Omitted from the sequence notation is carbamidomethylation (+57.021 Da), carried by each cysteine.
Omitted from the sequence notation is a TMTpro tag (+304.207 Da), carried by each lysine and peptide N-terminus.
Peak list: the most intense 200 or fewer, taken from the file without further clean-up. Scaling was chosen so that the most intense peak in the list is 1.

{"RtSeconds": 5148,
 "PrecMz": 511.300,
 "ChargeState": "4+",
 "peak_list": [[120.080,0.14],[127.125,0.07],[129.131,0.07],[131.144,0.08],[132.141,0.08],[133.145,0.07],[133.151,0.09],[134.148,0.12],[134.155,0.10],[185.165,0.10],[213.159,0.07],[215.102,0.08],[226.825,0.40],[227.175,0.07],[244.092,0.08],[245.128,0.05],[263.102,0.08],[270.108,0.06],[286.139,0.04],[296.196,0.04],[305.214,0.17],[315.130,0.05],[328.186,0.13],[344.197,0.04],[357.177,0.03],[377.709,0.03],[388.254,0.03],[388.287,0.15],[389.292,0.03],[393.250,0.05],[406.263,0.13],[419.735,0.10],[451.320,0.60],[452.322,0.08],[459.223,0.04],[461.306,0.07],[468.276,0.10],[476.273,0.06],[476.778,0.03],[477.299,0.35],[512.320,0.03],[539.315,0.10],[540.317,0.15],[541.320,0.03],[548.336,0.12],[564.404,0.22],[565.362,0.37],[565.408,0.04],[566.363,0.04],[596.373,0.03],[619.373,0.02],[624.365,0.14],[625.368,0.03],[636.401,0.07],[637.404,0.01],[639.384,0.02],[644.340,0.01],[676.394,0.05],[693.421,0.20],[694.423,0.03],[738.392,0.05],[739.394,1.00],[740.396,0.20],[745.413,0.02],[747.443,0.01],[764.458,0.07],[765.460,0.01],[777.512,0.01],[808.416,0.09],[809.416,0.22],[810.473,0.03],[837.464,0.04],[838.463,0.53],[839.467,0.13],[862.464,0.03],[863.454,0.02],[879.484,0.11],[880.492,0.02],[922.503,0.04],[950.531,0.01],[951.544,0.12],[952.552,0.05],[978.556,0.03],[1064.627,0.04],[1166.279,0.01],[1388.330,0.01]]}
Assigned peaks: y1 +K = 451.320 | y2 +N = 565.362 | y3 +A = 636.401 | y4 +G = 693.421 | y5 +A = 764.458 | y6 +D = 879.484 | y7 +V = 978.556 | b1 +T = 406.263 | b2 +A = 477.299 | b3 +F = 624.365 | b4 +D = 739.394 | b5 +V = 838.463 | b6 +I = 951.544 | b7 +L = 1064.627 | y2-NH3 = 548.336 | y3-NH3 = 619.373 | y4-NH3 = 676.394 | y6-NH3 = 862.464 | a3 = 596.373 | a5 = 810.473 | int(VI-CO) = 185.165 | int(VI) = 213.159 | int(DV) = 215.102 | int(IL) = 227.175 | int(DAG) = 244.092 | int(FD) = 263.102 | int(VDA) = 286.139 | int(DAGA) = 315.130 | int(DVI) = 328.186 | imm(F) = 120.080 | cleaved tag = 305.214 | tag reporter = 127.125 | tag reporter = 129.131 | tag reporter = 131.144 | tag reporter = 132.141 | tag reporter = 133.145 | tag reporter = 133.151 | tag reporter = 134.148 | tag reporter = 134.155 | y1 13C = 452.322 | y2 13C = 566.363 | b3 13C = 625.368 | y3 13C = 637.404 | y4 13C = 694.423 | b4 13C = 740.396 | y5 13C = 765.460 | b5 13C = 839.467 | y6 13C = 880.492 | b6 13C = 952.552
Suggested sequence: TAFDVILVDAGANK
Confidence: 99%
Mods: only the fixed ones | Formula: C80[13C]14H154N18[15N]4O27 | Theoretical neutral mass: 2041.1705 Da | Backbone bonds with an ion: 13 of 13 | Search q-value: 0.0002 | Measured neutral mass: 2041.171 Da | Residues the ladder does not order: none

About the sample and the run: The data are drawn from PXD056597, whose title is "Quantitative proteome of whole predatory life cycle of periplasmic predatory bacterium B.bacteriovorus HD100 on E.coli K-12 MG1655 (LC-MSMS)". The material is from Bdellovibrio bacteriovorus HD100. Conditions of this sample: strain: HD100 and K-12 MG1655; material: cell pellet; genotype: wild type; medium: Ca/HEPES buffer. The protease here was trypsin. Recorded on Orbitrap Fusion Lumos.